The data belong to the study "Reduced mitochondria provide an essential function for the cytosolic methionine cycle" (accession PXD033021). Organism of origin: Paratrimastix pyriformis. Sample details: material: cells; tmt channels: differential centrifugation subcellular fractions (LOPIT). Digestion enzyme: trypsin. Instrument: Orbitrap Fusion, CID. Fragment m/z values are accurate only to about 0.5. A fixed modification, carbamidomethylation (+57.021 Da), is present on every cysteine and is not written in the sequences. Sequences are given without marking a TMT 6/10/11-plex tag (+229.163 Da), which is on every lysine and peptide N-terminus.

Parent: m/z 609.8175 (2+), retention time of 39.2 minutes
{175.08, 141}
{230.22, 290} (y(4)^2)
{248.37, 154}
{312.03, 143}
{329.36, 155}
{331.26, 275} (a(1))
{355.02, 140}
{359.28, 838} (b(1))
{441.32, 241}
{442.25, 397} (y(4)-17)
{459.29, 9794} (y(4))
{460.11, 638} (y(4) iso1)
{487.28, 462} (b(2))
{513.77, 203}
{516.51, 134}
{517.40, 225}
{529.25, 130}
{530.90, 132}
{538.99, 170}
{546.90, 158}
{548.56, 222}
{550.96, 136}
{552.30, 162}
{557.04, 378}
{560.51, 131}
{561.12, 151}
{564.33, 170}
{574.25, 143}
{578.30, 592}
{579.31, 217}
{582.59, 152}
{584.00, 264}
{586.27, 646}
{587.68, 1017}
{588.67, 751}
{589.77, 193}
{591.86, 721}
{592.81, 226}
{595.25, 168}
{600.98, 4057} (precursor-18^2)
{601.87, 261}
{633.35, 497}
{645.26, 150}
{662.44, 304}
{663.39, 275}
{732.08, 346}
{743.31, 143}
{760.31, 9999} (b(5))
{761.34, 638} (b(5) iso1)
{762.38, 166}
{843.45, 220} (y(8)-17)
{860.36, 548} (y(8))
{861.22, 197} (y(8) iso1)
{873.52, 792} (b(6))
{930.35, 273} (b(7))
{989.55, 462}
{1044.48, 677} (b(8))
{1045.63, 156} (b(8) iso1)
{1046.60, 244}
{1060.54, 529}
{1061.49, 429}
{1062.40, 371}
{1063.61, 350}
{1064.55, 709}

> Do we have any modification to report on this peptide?
No.

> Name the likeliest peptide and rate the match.
EQTGDLGNR
Confidence in the match: 0.99
Alternative assignments: -

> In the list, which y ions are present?
y4 and y8.

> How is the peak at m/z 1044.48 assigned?
The signal at m/z 1044.48 corresponds to b(8), namely the first 8 residues (EQTGDLGN), charge 1+.

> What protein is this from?
Uncharacterized protein (PAPYR_7714, A0ABQ8UJC3), residues 46 to 54.